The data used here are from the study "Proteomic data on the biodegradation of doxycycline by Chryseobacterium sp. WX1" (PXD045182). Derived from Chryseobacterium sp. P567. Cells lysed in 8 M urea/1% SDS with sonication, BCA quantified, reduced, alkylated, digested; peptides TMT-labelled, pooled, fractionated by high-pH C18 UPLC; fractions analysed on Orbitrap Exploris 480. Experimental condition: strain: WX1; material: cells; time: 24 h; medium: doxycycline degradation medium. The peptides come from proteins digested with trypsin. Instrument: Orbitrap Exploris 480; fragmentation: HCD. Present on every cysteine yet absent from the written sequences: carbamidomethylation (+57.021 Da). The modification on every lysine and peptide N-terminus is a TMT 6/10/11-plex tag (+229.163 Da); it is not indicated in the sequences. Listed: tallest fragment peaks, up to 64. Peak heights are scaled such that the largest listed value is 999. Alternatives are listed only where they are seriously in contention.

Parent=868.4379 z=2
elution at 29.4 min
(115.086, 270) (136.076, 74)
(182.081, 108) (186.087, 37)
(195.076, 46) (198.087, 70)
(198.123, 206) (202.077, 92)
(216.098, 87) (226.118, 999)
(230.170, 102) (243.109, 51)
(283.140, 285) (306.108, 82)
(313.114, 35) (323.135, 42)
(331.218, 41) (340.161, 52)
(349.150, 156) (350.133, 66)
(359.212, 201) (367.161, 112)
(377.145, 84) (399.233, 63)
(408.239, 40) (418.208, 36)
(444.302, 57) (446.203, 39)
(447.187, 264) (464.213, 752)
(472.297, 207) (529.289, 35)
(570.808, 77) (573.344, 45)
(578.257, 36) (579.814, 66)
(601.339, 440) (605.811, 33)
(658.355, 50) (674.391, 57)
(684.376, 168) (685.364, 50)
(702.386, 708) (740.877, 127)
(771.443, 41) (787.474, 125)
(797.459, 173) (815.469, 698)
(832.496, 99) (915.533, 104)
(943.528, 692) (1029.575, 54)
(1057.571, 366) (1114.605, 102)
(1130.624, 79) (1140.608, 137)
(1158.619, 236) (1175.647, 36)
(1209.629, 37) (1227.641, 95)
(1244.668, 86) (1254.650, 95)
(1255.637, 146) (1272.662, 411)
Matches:
1. EIETLQNTNPQGY (confidence 0.99)
Theoretical neutral mass: 1734.8627 Da; Cleavages seen: 11 of 12; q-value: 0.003; Peptide ends: one end was not made by the enzyme
Interpreted peaks: 136.076 -> imm. Y, 182.081 -> y1, 186.087 -> int QG, 198.087 -> int NT-18, 198.123 -> int PQ-28, 216.098 -> int NT, 226.118 -> int PQ, 230.170 -> intact tag, 243.109 -> int QN, 283.140 -> int PQG, 331.218 -> a1, 340.161 -> int NPQ, 349.150 -> y3-18, 350.133 -> y3-17, 359.212 -> b1, 367.161 -> y3, 444.302 -> a2, 446.203 -> y4-18, 447.187 -> y4-17, 464.213 -> y4, 472.297 -> b2, 573.344 -> a3, 578.257 -> y5, 601.339 -> b3, 674.391 -> a4, 684.376 -> b4-18, 702.386 -> b4, 787.474 -> a5, 797.459 -> b5-18, 815.469 -> b5, 915.533 -> a6, 943.528 -> b6, 1029.575 -> a7, 1057.571 -> b7, 1130.624 -> a8, 1140.608 -> b8-18, 1158.619 -> b8, 1244.668 -> a9, 1254.650 -> b9-18, 1255.637 -> b9-17, 1272.662 -> b9